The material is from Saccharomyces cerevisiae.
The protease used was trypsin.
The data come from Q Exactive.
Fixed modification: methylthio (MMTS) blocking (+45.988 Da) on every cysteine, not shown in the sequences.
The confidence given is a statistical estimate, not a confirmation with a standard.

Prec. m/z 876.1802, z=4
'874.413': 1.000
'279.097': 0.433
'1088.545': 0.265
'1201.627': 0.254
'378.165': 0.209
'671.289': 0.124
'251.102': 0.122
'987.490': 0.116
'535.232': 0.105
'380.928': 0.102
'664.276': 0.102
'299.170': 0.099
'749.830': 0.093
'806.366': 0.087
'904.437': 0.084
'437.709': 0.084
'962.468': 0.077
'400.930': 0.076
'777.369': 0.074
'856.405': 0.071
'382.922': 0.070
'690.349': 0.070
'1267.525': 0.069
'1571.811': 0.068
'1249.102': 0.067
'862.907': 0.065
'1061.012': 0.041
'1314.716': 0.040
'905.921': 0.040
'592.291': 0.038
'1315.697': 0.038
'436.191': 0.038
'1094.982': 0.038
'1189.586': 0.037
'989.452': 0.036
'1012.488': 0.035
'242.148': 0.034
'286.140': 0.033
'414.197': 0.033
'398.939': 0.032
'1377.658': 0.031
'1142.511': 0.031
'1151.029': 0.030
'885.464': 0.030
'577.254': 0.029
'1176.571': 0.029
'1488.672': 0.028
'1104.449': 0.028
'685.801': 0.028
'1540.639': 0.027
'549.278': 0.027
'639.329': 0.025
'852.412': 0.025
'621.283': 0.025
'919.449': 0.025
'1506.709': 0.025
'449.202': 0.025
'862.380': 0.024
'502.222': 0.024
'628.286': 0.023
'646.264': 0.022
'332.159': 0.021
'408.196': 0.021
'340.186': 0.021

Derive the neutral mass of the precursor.
Mass (neutral) 3500.692 Da, computed as (m/z − 1.00728) × 4.

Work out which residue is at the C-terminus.
Lysine (K)

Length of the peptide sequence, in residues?
31 amino acid residues.

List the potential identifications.
YDVAQLPSNHPIEDDHVEQIITIPIESEDGK
ID confidence: 0.99

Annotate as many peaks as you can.
242.148 internal-QL | 251.102 a2 | 279.097 b2 | 286.140 internal-DVA | 299.170 internal-VAQ | 340.186 internal-PIE | 378.165 b3 | 414.197 internal-DVAQ | 436.191 internal-PSNH | 437.709 y8^2+ | 449.202 b4 | 535.232 y5 | 577.254 b5 | 646.264 y6-H2O | 664.276 y6 | 671.289 internal-PIESED | 690.349 b6 | 777.369 y7 | 856.405 b8-H2O | 987.490 y9 | 1088.545 y10 | 1142.511 b20-NH3^2+ | 1151.029 b20^2+ | 1201.627 y11 | 1249.102 b22-H2O^2+ | 1314.716 y12 | 1571.811 y14

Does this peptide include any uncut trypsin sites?
Zero missed sites.